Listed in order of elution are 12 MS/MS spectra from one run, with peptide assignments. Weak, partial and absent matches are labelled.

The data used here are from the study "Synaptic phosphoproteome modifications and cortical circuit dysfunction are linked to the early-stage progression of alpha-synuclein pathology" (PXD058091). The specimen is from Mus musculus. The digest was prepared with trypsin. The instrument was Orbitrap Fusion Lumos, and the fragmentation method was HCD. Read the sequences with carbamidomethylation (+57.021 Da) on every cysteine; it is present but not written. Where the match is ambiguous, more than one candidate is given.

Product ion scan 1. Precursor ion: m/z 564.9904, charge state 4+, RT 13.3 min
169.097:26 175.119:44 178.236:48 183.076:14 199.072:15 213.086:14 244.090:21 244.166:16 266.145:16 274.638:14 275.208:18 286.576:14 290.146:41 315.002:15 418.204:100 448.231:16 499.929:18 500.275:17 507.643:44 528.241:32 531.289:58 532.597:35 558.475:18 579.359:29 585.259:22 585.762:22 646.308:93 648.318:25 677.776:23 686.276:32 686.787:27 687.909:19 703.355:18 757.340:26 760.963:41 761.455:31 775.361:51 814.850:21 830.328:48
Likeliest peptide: TDRGTDDS(ph)PKNSQEDLQDR
Est. probability: 65%
Runners-up: T(ph)DRGTDDSPKNSQEDLQDR (25%); TDRGT(ph)DDSPKNSQEDLQDR (10%)
Positional isomers that this scan does not fully resolve.
Fragment annotation (top candidate): 175.119 y1+, 290.146 y2+, 418.204 y3+, 531.289 y4+, 266.145 y4++, 646.308 y5+, 775.361 y6+, 677.776 b12++, 757.340 y6-H2O+, 199.072 b2-H2O+, 830.328 b8-H3PO4+, 528.241 b10-H3PO4++, 585.259 b11-H3PO4++, 814.850 b15-H3PO4++, 585.762 b11-H3PO4++ isotope

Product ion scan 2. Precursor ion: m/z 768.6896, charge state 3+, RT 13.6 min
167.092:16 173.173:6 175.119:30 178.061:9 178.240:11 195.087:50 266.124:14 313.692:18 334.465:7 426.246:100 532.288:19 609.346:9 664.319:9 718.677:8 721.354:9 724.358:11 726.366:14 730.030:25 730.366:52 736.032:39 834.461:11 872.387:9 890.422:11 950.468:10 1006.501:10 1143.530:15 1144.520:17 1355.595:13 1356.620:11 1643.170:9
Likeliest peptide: GHAGGQRPEPSS(ph)PDGPAPPTRR
Est. probability: 80%
Runners-up: GHAGGQRPEPS(ph)SPDGPAPPTRR (10%)
Positional isomers that this scan does not fully resolve.
From protein: GTP-binding protein REM 2 (Rem2, Q8VEL9)
Protein positions: 285-306
Fragment annotation (top candidate): 175.119 y1+, 313.692 y5++, 426.246 y8++, 532.288 y10++, 195.087 b2+, 266.124 b3+, 664.319 b7+, 890.422 b9+, 609.346 y5-NH3+, 834.461 y8-NH3+, 1006.501 y20-H3PO4++, 1143.530 b12-H3PO4+, 1355.595 b14-H3PO4+, 167.092 a2+, 736.032 precursor-H3PO4+++

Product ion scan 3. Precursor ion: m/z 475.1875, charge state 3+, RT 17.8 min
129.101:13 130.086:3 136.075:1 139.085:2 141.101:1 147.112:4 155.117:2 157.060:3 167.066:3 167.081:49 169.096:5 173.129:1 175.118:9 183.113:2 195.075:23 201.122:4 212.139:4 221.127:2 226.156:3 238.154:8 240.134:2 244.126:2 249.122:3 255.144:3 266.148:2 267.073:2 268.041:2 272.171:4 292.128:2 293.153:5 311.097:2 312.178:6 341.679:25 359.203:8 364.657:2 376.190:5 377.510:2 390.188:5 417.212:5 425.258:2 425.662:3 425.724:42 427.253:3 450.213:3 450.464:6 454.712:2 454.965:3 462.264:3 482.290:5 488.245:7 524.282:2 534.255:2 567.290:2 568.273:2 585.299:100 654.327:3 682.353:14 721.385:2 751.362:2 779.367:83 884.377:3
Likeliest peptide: S(ph)DGSLDDGDGIHR
Est. probability: 55%
Runners-up: SDGS(ph)LDDGDGIHR (35%)
Positional isomers that this scan does not fully resolve.
From protein: Serine incorporator 1 (Serinc1, Q9QZI8)
Protein positions: 361-373
Fragment annotation (top candidate): 175.118 y1+, 312.178 y2+, 425.258 y3+, 482.290 y4+, 654.327 y6+, 884.377 y8+

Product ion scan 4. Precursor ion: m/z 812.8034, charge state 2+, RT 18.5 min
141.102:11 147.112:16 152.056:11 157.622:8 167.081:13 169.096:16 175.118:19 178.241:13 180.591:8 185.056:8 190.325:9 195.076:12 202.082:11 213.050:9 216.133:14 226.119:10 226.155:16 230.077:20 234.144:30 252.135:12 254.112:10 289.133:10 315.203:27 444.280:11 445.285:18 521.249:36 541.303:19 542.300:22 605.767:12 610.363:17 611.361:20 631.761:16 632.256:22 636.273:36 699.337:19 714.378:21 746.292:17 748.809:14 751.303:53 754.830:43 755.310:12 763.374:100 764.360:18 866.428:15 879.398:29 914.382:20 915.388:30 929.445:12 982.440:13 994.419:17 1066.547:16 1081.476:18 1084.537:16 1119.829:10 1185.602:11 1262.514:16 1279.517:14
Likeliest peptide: DNSS(ph)FDKDDSQMR
Est. probability: 75%
Runners-up: DNS(ph)SFDKDDSQMR (25%)
Positional isomers that this scan does not fully resolve.
From protein: R3H domain containing 1 (R3hdm1, E9Q9Q2)
Protein positions: 259-271
Fragment annotation (top candidate): 175.118 y1+, 521.249 y4+, 636.273 y5+, 751.303 y6+, 879.398 y7+, 994.419 y8+, 230.077 b2+, 289.133 y2-NH3+, 605.767 y10-H3PO4++, 213.050 b2-NH3+, 202.082 a2+

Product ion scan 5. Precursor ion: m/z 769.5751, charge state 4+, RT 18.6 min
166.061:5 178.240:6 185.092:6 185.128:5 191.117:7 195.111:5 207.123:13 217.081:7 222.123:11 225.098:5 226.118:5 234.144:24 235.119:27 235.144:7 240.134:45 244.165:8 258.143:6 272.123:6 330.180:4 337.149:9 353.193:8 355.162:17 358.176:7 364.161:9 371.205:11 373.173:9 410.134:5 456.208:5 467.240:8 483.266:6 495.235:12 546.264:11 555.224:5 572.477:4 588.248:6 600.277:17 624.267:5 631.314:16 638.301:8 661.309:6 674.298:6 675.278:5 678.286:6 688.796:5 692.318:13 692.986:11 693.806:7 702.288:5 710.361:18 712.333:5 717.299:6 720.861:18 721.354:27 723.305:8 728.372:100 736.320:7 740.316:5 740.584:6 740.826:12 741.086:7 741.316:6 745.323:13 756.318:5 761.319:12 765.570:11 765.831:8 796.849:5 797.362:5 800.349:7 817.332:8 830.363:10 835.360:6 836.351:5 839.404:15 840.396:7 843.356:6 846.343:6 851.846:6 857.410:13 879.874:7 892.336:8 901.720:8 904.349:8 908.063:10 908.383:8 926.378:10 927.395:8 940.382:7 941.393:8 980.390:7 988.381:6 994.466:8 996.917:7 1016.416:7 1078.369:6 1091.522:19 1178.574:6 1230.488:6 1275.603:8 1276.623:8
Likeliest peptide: EKDTDSTGS(ph)PDRDGMQPSPHEPPYHSK
Est. probability: 55%
Runners-up: EKDTDS(ph)TGSPDRDGMQPSPHEPPYHSK (15%); EKDTDST(ph)GSPDRDGMQPSPHEPPYHSK (10%); EKDT(ph)DSTGSPDRDGMQPSPHEPPYHSK (5%)
Positional isomers that this scan does not fully resolve.
From protein: SH3-containing GRB2-like protein 3-interacting protein 1 (Sgip1, Q8VD37)
Protein positions: 19-45
Fragment annotation (top candidate): 234.144 y2+, 371.205 y3+, 631.314 y5+, 728.372 y6+, 857.410 y7+, 994.466 y8+, 1091.522 y9+, 546.264 y9++, 1178.574 y10+, 1275.603 y11+, 638.301 y11++, 692.318 y18+++, 901.720 y24+++, 258.143 b2+, 373.173 b3+, 353.193 y3-H2O+, 710.361 y6-H2O+, 839.404 y7-H2O+, 840.396 y7-NH3+, 240.134 b2-H2O+, 355.162 b3-H2O+, 456.208 b4-H2O+, 817.332 b8-NH3+, 851.846 b16-H3PO4++, 892.336 b16-NH3++, 185.092 internal PS, 195.111 internal PP, 207.123 internal PH-CO, 217.081 internal DT, 225.098 internal HS, 226.118 internal QP, 235.119 internal PH, 358.176 internal PPY, 364.161 internal PHE, 495.235 internal PPYH

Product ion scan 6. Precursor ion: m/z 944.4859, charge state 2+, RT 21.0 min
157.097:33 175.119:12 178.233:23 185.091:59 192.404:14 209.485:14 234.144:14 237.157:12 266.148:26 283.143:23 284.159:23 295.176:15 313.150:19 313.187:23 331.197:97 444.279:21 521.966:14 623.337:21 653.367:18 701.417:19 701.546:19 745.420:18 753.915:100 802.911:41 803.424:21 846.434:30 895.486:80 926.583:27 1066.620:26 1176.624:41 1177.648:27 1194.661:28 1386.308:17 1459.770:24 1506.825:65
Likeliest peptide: SPVPSQQAS(ph)PKKELPSK
Est. probability: 99%
Modified residues: phosphorylation on S9
Theoretical neutral mass: 1886.9503 Da
Precursor mass error: +3.7 ppm
From protein: Protein piccolo (Pclo, Q9QYX7)
Protein positions: 617-633
Fragment annotation: 234.144 y2+, 331.197 y3+, 444.279 y4+, 701.417 y6+, 802.911 y14++, 185.091 b2+, 284.159 b3+, 313.187 y3-H2O+, 1066.620 y10-H3PO4+, 1506.825 y14-H3PO4+, 753.915 y14-H3PO4++, 266.148 b3-H2O+, 157.097 a2+, 895.486 precursor-H3PO4++, 313.150 internal PSQ

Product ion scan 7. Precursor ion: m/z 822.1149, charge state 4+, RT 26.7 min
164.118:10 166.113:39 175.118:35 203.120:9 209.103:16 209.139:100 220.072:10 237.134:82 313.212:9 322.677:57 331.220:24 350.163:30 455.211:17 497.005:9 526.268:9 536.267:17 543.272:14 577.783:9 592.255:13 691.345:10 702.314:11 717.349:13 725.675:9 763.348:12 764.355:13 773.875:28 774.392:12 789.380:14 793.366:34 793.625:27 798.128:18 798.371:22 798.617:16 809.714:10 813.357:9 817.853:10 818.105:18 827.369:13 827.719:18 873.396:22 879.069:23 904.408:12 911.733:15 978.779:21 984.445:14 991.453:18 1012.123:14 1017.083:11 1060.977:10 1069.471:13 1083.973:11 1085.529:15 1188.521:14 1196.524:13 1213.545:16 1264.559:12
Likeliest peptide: HVMSVHASGDASHTARDEVDAAEST(ph)PTDRR
Est. probability: 60%
Runners-up: HVMSVHASGDASHTARDEVDAAES(ph)TPTDRR (25%)
Positional isomers that this scan does not fully resolve.
From protein: Band 4.1-like protein 3 (Epb41l3, Q9WV92)
Protein positions: 701-730
Fragment annotation (top candidate): 175.118 y1+, 331.220 y2+, 166.113 y2++, 322.677 y5++, 592.255 y10++, 237.134 b2+, 455.211 b4+, 691.345 b6+, 1085.529 y10-H3PO4+, 543.272 y10-H3PO4++, 1213.545 y23-H3PO4++, 350.163 b3-H2O+, 536.267 b5-H2O+, 209.139 a2+, 817.853 precursor-NH3++++, 209.103 internal HA, 818.105 precursor-NH3++++ isotope

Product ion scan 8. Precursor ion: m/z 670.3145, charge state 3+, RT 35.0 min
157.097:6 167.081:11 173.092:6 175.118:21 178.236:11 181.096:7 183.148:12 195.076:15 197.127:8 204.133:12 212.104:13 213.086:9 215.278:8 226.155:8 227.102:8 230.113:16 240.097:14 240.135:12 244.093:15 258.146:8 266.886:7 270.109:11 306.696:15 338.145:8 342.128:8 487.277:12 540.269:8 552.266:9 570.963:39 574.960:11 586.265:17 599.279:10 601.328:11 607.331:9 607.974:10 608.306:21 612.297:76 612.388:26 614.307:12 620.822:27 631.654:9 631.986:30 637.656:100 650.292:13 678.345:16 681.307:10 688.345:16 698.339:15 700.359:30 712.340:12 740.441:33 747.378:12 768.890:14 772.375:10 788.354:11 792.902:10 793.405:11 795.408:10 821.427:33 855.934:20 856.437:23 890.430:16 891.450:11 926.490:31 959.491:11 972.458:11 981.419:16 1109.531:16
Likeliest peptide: AES(ph)GGKGERMADGAPLAGVR
Est. probability: 90%
Modified residues: phosphorylation on S3
Theoretical neutral mass: 2007.9197 Da
Precursor mass error: +1.0 ppm
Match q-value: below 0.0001
From protein: Synaptic vesicle glycoprotein 2A (Sv2a, Q9JIS5)
Protein positions: 104-123
Fragment annotation: 175.118 y1+, 612.388 y6+, 306.696 y6++, 740.441 y8+, 926.490 y10+, 607.331 y12++, 700.359 y14++, 792.902 y16++, 821.427 y17++, 855.934 y18-H3PO4++, 270.109 b3-H3PO4+, 586.265 b12-H3PO4++, 650.292 b14-H3PO4++, 173.092 a2+, 637.656 precursor-H3PO4+++, 244.093 internal ADG, 793.405 y16++ isotope, 856.437 y18-H3PO4++ isotope

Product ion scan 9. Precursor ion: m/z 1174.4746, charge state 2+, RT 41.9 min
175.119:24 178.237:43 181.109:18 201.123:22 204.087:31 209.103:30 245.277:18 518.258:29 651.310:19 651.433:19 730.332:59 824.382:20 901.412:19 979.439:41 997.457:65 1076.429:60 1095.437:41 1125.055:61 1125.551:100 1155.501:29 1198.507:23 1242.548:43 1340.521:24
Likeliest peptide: SLSNS(ph)NPDISGTPTS(ph)PDDEVR
Est. probability: 50%
Runners-up: SLS(ph)NSNPDISGTPTS(ph)PDDEVR (25%)
Positional isomers that this scan does not fully resolve.
Fragment annotation (top candidate): 175.119 y1+, 518.258 y4+, 730.332 y6+, 1340.521 y12+, 201.123 b2+, 1095.437 b10+, 1242.548 y12-H3PO4+, 997.457 b10-H3PO4+

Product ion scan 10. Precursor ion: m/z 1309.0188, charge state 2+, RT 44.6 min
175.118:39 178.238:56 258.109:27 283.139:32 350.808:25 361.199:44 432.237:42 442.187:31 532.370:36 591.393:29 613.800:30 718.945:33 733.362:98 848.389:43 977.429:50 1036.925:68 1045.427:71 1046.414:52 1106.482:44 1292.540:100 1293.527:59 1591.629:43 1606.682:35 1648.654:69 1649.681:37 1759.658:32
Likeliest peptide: GAATEPSQEGS(ph)TEGEEEDATEAWR
Est. probability: 55%
Runners-up: GAATEPSQEGST(ph)EGEEEDATEAWR (30%)
Positional isomers that this scan does not fully resolve.
From protein: Vacuolar fusion protein MON1 homolog A (Mon1a, Q6PDG8)
Protein positions: 130-153
Fragment annotation (top candidate): 175.118 y1+, 361.199 y2+, 432.237 y3+, 733.362 y6+, 848.389 y7+, 977.429 y8+, 1106.482 y9+, 1292.540 y11+, 1591.629 y14-H3PO4+, 1648.654 y15-H3PO4+, 1045.427 y19-H3PO4++, 283.139 b4-H2O+, 258.109 internal QE

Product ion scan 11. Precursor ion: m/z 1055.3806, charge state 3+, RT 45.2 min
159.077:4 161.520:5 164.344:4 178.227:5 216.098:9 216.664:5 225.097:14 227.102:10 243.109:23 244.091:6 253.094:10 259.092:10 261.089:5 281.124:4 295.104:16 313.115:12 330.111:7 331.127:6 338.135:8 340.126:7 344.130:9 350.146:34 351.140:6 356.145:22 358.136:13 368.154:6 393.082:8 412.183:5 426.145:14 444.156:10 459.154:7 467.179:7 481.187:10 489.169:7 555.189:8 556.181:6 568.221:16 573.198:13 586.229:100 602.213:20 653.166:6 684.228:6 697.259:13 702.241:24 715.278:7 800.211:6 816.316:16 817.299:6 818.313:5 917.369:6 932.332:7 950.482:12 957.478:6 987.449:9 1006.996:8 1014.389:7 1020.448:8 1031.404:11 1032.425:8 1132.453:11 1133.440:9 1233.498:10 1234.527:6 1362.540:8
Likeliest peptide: ENS(ph)MEEPEEMDSQDAETTNTTEPMDHS
Est. probability: 80%
Runners-up: ENSMEEPEEMDS(ph)QDAETTNTTEPMDHS (15%)
Positional isomers that this scan does not fully resolve.
From protein: Deubiquitinating protein VCPIP1 (Vcpip1, Q8CDG3)
Protein positions: 1194-1220
Fragment annotation (top candidate): 243.109 y2+, 358.136 y3+, 489.169 y4+, 586.229 y5+, 715.278 y6+, 816.316 y7+, 917.369 y8+, 1031.404 y9+, 1132.453 y10+, 1233.498 y11+, 1362.540 y12+, 244.091 b2+, 800.211 b6+, 225.097 y2-H2O+, 340.126 y3-H2O+, 568.221 y5-H2O+, 697.259 y6-H2O+, 1014.389 y9-NH3+, 313.115 b3-H3PO4+, 393.082 b3-H2O+, 444.156 b4-H3PO4+, 573.198 b5-H3PO4+, 653.166 b5-H2O+, 702.241 b6-H3PO4+, 216.098 a2+, 227.102 internal EP, 253.094 internal DH, 259.092 internal EE, 261.089 internal ME, 338.135 internal EEP-H2O, 356.145 internal EEP, 481.187 internal PMDH, 602.213 internal PEEMD

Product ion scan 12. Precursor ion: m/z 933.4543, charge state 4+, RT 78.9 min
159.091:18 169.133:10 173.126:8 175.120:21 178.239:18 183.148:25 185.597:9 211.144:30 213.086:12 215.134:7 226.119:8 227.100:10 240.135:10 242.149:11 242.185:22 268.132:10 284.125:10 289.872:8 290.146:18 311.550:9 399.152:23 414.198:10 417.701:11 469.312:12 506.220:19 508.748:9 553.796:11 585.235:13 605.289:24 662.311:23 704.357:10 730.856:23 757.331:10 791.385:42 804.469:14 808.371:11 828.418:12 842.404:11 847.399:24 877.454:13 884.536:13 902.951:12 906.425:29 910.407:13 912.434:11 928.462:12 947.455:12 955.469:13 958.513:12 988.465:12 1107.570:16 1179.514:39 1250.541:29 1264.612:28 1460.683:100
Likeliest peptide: KLS(ph)DHKLNSTPDADWLQLKPLAGTDDSVVSEDR
Est. probability: 55%
Runners-up: KLSDHKLNST(ph)PDADWLQLKPLAGTDDSVVSEDR (25%); KLSDHKLNS(ph)TPDADWLQLKPLAGTDDSVVSEDR (10%)
Positional isomers that this scan does not fully resolve.
From protein: Zinc transporter ZIP10 (Slc39a10, Q6P5F6)
Protein positions: 546-578
Fragment annotation (top candidate): 175.120 y1+, 290.146 y2+, 506.220 y4+, 605.289 y5+, 704.357 y6+, 791.385 y7+, 906.425 y8+, 1179.514 y11+, 1250.541 y12+, 1460.683 y14+, 730.856 y14++, 242.185 b2+, 508.748 b8++, 804.469 b7-H3PO4+, 553.796 b10-H3PO4++, 183.148 internal PL-CO, 211.144 internal PL, 213.086 internal PD, 242.149 internal LQ, 284.125 internal PDA, 399.152 internal PDAD, 585.235 internal PDADW, 159.091 imm(W)